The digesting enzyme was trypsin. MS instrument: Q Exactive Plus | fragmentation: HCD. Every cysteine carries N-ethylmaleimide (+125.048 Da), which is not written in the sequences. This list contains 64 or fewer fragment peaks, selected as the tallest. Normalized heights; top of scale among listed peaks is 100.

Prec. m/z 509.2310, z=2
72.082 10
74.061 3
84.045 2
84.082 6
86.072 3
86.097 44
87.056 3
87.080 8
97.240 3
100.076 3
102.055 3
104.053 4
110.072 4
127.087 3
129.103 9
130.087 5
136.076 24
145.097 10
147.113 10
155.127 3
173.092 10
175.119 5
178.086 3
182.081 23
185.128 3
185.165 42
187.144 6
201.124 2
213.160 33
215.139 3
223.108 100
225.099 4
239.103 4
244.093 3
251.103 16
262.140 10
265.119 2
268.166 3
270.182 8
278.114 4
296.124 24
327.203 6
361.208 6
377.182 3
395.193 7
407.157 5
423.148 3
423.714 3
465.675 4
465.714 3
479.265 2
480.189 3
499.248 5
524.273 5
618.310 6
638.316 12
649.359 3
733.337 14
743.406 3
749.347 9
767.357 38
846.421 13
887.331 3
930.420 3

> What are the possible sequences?
- SYQ(deam)NYVDK | 99%

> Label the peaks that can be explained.
147.113 [y1]; 262.140 [y2]; 361.208 [y3]; 524.273 [y4]; 638.316 [y5]; 767.357 [y6]; 930.420 [y7]; 465.714 [y7^2]; 251.103 [b2]; 129.103 [y1-18]; 130.087 [y1-17]; 749.347 [y6-18]; 223.108 [a2]; 377.182 [int. NYV]; 407.157 [int. YQ(deam)N]; 72.082 [immonium V]; 84.082 [immonium K-17]; 87.056 [immonium N]; 136.076 [immonium Y]